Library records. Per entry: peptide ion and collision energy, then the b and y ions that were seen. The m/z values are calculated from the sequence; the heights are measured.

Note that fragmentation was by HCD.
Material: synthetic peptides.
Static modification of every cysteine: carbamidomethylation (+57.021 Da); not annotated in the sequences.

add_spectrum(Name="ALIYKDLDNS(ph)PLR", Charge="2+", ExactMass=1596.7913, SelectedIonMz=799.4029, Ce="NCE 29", peakList={175.119: (42, "y1"), 185.128: (79, "b2"), 298.213: (96, "b3"), 385.256: (100, "y3"), 461.276: (18, "b4"), 552.254: (10, "y4"), 569.269: (14, "y9^2"), 650.800: (78, "y10^2"), 666.297: (38, "y5"), 704.398: (30, "b6"), 707.342: (60, "y11^2"), 781.324: (17, "y6"), 894.408: (36, "y7"), 932.509: (45, "b8"), 1009.435: (100, "y8"), 1137.530: (48, "y9"), 1300.593: (48, "y10"), 1413.677: (13, "y11")})

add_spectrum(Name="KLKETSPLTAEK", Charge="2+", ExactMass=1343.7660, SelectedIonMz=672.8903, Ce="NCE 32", peakList={147.113: (45, "y1"), 242.186: (32, "b2"), 276.155: (25, "y2"), 347.193: (30, "y3"), 370.281: (14, "b3"), 448.240: (43, "y4"), 499.324: (11, "b4"), 552.301: (57, "y10^2"), 600.372: (7, "b5"), 608.843: (14, "y11^2"), 658.377: (64, "y6"), 687.404: (9, "b6"), 745.409: (34, "y7"), 846.457: (70, "y8"), 897.540: (14, "b8"), 975.499: (100, "y9"), 998.588: (11, "b9"), 1069.625: (16, "b10"), 1103.594: (77, "y10"), 1198.668: (25, "b11"), 1216.678: (34, "y11")})

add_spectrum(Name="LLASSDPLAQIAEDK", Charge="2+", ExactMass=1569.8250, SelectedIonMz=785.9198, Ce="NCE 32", peakList={147.113: (20, "y1"), 227.175: (100, "b2"), 262.140: (14, "y2"), 298.213: (24, "b3"), 385.245: (8, "b4"), 391.182: (6, "y3"), 462.219: (29, "y4"), 472.277: (2, "b5"), 492.772: (17, "y9^2"), 575.304: (21, "y5"), 587.304: (8, "b6"), 637.317: (3, "y12^2"), 672.836: (2, "y13^2"), 703.362: (15, "y6"), 729.378: (3, "y14^2"), 774.399: (23, "y7"), 868.477: (2, "b9"), 887.483: (8, "y8"), 984.536: (87, "y9"), 1099.563: (18, "y10"), 1186.595: (19, "y11"), 1273.627: (26, "y12"), 1344.664: (36, "y13")})